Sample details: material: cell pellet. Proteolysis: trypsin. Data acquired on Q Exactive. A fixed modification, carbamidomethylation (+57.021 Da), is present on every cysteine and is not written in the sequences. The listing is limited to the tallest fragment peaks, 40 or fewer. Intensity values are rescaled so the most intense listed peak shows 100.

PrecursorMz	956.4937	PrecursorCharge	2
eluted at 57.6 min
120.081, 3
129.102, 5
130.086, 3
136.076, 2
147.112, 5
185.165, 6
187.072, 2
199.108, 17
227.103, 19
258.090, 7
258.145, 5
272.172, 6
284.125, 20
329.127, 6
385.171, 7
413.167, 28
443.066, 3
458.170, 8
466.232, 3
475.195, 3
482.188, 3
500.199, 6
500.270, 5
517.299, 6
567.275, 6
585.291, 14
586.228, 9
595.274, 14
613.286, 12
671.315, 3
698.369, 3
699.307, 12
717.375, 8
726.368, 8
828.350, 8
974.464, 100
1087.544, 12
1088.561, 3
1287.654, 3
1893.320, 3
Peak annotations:
- y1-H2O, 129.102
- y1-NH3, 130.086
- y1, 147.112
- a2, 185.165
- y2-H2O, 258.145
- int(PEG), 284.125
- int(PCA), 329.127
- int(PEGE), 413.167
- int(PCAE), 458.170
- int(PEGES), 500.199
- y4-NH3, 500.270
- y4, 517.299
- int(PCAEQ), 586.228
- int(PEGESL), 613.286
- int(PCAEQL), 699.307
- y6, 717.375
- y8, 974.464
- y9, 1087.544
- y11, 1287.654
Proposed peptide: IVPEGESLIPCAEQLEK (90%)
Mods: only the fixed ones; Monoisotopic mass: 1910.9659 Da; Error: +3.6 ppm; Bonds covered: 6 of 16; Observed mass: 1910.973 Da; Order not fixed by the main ion series: I1-E6, S7-L8, P10-C11, A12-E13, Q14-E16